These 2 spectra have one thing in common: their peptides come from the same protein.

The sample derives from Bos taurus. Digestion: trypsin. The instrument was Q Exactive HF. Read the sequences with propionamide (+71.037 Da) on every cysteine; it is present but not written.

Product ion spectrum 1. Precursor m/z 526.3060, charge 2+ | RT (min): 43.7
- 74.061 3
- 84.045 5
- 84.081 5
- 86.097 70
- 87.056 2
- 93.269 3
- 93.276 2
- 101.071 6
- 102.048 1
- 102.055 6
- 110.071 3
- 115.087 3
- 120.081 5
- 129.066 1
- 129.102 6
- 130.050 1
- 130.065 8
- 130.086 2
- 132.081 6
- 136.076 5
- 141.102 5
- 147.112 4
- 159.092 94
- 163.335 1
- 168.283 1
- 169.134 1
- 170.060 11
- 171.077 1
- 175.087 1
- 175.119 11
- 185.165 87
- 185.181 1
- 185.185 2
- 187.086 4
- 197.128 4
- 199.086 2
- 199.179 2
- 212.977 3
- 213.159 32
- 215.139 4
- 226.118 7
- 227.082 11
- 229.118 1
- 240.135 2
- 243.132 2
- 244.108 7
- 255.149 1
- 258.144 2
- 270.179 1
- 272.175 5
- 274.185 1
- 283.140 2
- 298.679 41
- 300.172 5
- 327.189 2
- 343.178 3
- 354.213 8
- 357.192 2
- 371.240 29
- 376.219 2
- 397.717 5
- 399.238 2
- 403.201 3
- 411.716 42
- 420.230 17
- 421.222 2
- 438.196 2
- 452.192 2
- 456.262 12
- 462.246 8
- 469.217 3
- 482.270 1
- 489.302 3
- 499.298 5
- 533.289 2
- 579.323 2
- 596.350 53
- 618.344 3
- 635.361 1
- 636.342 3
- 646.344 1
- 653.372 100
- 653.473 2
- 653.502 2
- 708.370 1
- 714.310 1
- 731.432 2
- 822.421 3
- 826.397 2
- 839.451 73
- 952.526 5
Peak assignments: y6 = 653.372, imm(W) = 159.092, a2 = 185.165, y7 = 839.451, imm(L/I) = 86.097, y5 = 596.350, y7-NH3 2+ = 411.716, y5 2+ = 298.679, b2 = 213.159, y3 = 371.240, y7 2+ = 420.230, b4 = 456.262, y1 = 175.119, y3-NH3 = 354.213, int. PQ = 226.118, int. WG = 244.108, imm(Q) = 101.071, int. LW = 300.172, y4 = 499.298, int. LW-CO = 272.175, imm(Q-NH3) = 84.045, y8 = 952.526, int. PV = 197.128, y6-NH3 = 636.342, y7-NH3 = 822.421, int. WGPQ = 469.217, int. LWG = 357.192, y6 2+ = 327.189, b3 = 399.238, int. GPQ = 283.140, y5-NH3 = 579.323, y2 = 274.185, y4-NH3 = 482.270, int. PV-CO = 169.134
Proposed peptide: VLWGPQPVR
Est. probability: 0.99
Likely also present: QKTEDELLEITQK [z=3] - y1 = 147.112, y3 = 376.219, y4 = 489.302, y5 = 618.344, y6 = 731.432

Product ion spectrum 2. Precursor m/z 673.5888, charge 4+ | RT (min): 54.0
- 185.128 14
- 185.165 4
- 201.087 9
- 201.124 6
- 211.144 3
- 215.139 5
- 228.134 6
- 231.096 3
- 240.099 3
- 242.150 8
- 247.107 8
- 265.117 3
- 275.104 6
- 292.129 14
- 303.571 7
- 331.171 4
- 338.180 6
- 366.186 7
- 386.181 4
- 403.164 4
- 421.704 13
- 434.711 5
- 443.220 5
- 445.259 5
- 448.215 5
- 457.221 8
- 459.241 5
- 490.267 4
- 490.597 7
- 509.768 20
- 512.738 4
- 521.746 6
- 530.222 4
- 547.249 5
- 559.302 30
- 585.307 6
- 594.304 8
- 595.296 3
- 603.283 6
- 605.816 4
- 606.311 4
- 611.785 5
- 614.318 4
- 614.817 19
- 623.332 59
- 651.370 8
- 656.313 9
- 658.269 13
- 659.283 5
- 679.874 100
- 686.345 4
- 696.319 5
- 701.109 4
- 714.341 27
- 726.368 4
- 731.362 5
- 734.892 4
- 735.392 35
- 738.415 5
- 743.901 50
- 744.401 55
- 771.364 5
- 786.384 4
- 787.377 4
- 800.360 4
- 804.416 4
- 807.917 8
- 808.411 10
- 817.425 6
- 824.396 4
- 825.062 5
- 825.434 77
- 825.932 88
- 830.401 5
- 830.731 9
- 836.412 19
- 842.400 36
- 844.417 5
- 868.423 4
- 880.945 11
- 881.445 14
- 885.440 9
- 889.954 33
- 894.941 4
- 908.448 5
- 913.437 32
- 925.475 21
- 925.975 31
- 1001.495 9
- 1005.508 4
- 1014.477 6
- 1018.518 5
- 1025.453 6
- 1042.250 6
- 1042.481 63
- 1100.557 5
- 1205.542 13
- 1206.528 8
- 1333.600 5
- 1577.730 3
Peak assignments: y11 2+ = 679.874, y13 2+ 13C = 825.932, y13 2+ = 825.434, b9 = 1042.481, y10 2+ = 623.332, y12 2+ 13C = 744.401, y12 2+ = 743.901, b7 = 842.400, y12-NH3 2+ = 735.392, y14 2+ = 889.954, b8 = 913.437, y15 2+ 13C = 925.975, y9 2+ = 559.302, b6 = 714.341, y15 2+ = 925.475, y8 2+ = 509.768, y20 3+ = 836.412, y10-NH3 2+ = 614.817, b2 = 185.128, int. YQ = 292.129, y14-NH3 2+ = 881.445, b7 2+ = 421.704, b10 = 1205.542, y14-H2O 2+ = 880.945, a8 = 885.440, int. AE = 201.087, y8-NH3 = 1001.495, b8 2+ = 457.221, int. QL = 242.150, int. QV = 228.134, b9 2+ = 521.746, b9-NH3 = 1025.453, y5 2+ = 338.180, int. VT = 201.124, y7 2+ = 459.241, int. TL = 215.139, b11 = 1333.600, y3 = 445.259, b8-H2O 2+ = 448.215, b7-H2O = 824.396, y6-H2O = 786.384, y6-NH3 = 787.377, y12-H2O 2+ = 734.892, b9-H2O 2+ = 512.738, int. DREE = 530.222, a6 = 686.345, int. ET = 231.096
Proposed peptide: ALDREEQAEYQLQVTLETENRR
Est. probability: 0.99

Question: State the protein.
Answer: Cadherin-16 (CDH16, Q5E9G7).

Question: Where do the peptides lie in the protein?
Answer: ALDREEQAEYQLQVTLETENRR (83-104), VLWGPQPVR (105-113).

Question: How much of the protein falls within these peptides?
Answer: 31 of its 829 residues (4%).